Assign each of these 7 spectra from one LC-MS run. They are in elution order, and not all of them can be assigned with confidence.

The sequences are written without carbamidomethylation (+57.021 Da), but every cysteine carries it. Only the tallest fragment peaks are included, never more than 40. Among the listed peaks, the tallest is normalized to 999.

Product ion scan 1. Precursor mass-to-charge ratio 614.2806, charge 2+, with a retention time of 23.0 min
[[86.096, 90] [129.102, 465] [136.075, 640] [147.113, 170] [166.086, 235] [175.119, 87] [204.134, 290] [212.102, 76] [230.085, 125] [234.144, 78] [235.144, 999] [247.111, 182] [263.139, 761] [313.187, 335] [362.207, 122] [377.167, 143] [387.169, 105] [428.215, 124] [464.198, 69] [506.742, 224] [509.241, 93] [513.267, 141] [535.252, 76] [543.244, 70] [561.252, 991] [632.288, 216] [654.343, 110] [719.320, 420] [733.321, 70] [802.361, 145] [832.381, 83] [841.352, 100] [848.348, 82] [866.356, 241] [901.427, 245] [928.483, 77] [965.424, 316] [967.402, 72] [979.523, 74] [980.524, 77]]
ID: YVVM[+15.9949]SAPSKDD, probability 99%
Precursor mass error: -1.8 ppm
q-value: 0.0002
Observed mass: 1226.547 Da
Order not fixed by the main ion series: Y1-V2, K9-D11
Assigned peaks:
136.075,immonium Y
235.144,a2
247.111,int. VM[+15.9949]
263.139,b2
313.187,int. PSK
362.207,b3
377.167,y3
428.215,int. PSKD
464.198,y4
509.241,b4
543.244,y5-H2O
561.252,y5
632.288,y6
719.320,y7
802.361,y8-CH4SO
848.348,y8-H2O
866.356,y8
901.427,y9-CH4SO
965.424,y9

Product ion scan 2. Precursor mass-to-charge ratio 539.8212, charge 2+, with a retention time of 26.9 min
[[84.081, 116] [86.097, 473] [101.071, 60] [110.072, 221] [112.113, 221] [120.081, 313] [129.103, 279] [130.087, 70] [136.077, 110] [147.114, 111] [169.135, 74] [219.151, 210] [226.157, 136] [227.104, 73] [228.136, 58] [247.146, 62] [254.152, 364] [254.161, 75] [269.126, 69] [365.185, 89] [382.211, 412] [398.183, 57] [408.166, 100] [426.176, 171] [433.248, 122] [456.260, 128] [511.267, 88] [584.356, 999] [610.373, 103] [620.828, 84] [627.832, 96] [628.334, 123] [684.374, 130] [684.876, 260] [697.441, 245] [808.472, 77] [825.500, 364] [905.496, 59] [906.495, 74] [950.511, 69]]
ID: [+26.0157]-INQIPRPSK, probability 75%
Observed mass: 1077.628 Da
Assigned peaks:
84.081,immonium K-NH3
86.097,immonium L/I
101.071,immonium Q
112.113,a1
129.103,y1-H2O
130.087,y1-NH3
147.114,y1
226.157,a2
254.152,b2
254.161,int. PR
365.185,b3-NH3
382.211,b3
584.356,y5
697.441,y6
808.472,y7-NH3
825.500,y7

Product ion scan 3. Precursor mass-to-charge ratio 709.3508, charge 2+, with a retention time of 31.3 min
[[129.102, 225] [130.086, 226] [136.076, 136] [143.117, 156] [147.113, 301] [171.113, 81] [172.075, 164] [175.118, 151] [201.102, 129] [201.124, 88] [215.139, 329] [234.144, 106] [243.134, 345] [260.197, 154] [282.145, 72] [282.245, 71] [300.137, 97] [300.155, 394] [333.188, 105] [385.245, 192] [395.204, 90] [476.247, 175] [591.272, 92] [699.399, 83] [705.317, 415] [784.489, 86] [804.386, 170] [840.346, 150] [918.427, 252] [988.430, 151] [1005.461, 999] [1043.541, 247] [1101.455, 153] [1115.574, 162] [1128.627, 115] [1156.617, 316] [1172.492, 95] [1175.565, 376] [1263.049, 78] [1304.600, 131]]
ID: LEGISNVNDE[+14.0157]TGR, probability 90%
Precursor mass error: +1.8 ppm
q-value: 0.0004
Observed mass: 1416.687 Da
Order not fixed by the main ion series: T11-G12
Assigned peaks:
143.117,int. GI-CO
171.113,int. GI
175.118,y1
201.124,int. IS
215.139,a2
243.134,b2
282.145,b3-H2O
300.155,b3
333.188,y3
476.247,y4
591.272,y5
705.317,y6
804.386,y7
918.427,y8
988.430,y9-NH3
1005.461,y9
1175.565,y11
1304.600,y12

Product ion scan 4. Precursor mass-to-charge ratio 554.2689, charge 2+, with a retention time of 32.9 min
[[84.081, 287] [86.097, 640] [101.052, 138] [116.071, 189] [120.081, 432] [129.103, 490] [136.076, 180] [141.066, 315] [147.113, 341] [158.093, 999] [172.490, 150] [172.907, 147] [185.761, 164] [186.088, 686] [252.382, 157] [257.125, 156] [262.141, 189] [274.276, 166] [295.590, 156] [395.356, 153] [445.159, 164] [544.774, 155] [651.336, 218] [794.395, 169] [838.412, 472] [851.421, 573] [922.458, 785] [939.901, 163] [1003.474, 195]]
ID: NAAGE[+14.0157]FELDK, probability 85%
Precursor mass error: -1.0 ppm
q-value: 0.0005
Observed mass: 1106.523 Da
Order not fixed by the main ion series: N1-A2, F6-L8
Assigned peaks:
84.081,immonium K-NH3
86.097,immonium L/I
120.081,immonium F
129.103,y1-H2O
147.113,y1
158.093,a2
186.088,b2
257.125,b3
262.141,y2
651.336,y5
794.395,y6
851.421,y7
922.458,y8

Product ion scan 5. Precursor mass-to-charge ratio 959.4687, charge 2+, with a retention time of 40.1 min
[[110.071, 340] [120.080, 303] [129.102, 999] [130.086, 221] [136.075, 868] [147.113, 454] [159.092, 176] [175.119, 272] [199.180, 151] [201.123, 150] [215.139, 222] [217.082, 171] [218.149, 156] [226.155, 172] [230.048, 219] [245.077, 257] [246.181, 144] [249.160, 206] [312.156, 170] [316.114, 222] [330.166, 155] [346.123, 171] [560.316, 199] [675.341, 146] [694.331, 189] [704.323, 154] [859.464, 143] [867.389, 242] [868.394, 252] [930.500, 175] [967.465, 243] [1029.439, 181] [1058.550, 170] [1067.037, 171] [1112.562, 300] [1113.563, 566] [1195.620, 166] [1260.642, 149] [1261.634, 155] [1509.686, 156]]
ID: LTDEAQFPKEFSDYVK at M+1, probability 85%
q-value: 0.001
Observed mass: 1916.923 Da (M+1 peak)
Order not fixed by the main ion series: L1-T2, E4-F7, P8-Y14
Assigned peaks:
120.080,immonium F
129.102,y1-H2O
130.086,y1-NH3
136.075,immonium Y
147.113,y1
215.139,b2
246.181,y2
312.156,b3-H2O
316.114,int. DEA
330.166,b3
346.123,int. TDE
704.323,int. PKEFSD
1112.562,y9
1113.563,y9 M+1

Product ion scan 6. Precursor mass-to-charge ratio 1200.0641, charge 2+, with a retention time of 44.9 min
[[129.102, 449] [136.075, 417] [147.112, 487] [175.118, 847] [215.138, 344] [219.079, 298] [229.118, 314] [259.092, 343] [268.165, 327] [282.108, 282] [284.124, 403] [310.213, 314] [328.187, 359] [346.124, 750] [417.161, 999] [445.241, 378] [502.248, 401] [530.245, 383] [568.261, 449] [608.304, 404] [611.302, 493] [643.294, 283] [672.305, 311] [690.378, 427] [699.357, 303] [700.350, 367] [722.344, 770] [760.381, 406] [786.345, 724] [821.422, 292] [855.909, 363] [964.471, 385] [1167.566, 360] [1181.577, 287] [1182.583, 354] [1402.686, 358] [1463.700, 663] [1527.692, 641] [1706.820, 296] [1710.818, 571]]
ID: ASE[+14.0157]DLVAATPDTTDLVNYSGAM[+15.9949]K, probability 35%
Observed mass: 2398.114 Da
Assigned peaks:
129.102,y1-H2O
136.075,immonium Y
147.112,y1
284.124,b3-H2O
328.187,int. DLV
346.124,int. SE[+14.0157]D
417.161,b4
445.241,y5-CH4SO
502.248,a5
530.245,b5
608.304,y6-CH4SO
611.302,b6-H2O
643.294,int. PDTTDL
672.305,y6
700.350,b7
722.344,y7-CH4SO
786.345,y7
1463.700,y14-CH4SO
1527.692,y14
1706.820,y17-CH4SO
1710.818,b17-NH3

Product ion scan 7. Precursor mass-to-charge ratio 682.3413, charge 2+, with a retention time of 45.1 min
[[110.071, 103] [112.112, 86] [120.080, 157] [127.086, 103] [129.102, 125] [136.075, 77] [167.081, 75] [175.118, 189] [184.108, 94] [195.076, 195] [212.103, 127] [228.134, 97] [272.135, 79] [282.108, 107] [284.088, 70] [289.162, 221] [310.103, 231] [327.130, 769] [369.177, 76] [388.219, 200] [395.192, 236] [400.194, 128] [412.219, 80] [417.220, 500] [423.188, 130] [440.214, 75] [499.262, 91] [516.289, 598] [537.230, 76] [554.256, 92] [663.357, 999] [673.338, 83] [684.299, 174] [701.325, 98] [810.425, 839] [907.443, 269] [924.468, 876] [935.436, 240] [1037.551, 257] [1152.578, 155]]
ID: [+26.0157]-QGDLNFFVQNR, probability 85%
Precursor mass error: -0.0 ppm
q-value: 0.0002
Observed mass: 1362.668 Da
Order not fixed by the main ion series: Q1-G2
Assigned peaks:
120.080,immonium F
127.086,a1
175.118,y1
184.108,a2
195.076,b2-NH3
212.103,b2
228.134,int. LN
272.135,y2-NH3
289.162,y2
310.103,b3-NH3
327.130,b3
400.194,y3-NH3
412.219,a4
417.220,y3
423.188,b4-NH3
440.214,b4
499.262,y4-NH3
516.289,y4
537.230,b5-NH3
554.256,b5
663.357,y5
673.338,p-H2O++
684.299,b6-NH3
701.325,b6
810.425,y6
907.443,y7-NH3
924.468,y7
1037.551,y8
1152.578,y9

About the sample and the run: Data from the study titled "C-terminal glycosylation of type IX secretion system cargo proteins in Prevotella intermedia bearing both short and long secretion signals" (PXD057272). Source species: Prevotella intermedia ATCC 25611 = DSM 20706. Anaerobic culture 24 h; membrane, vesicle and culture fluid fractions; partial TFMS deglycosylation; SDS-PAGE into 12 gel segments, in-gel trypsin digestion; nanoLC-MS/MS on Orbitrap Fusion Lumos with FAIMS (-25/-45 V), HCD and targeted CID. Recorded for this sample: strain: ATCC 25611; medium: brain-heart infusion and tryptic soy broth with hemin, vitamin K and cysteine; time: 24 h growth. Proteins were digested with trypsin. For these measurements the instrument was Orbitrap Fusion Lumos.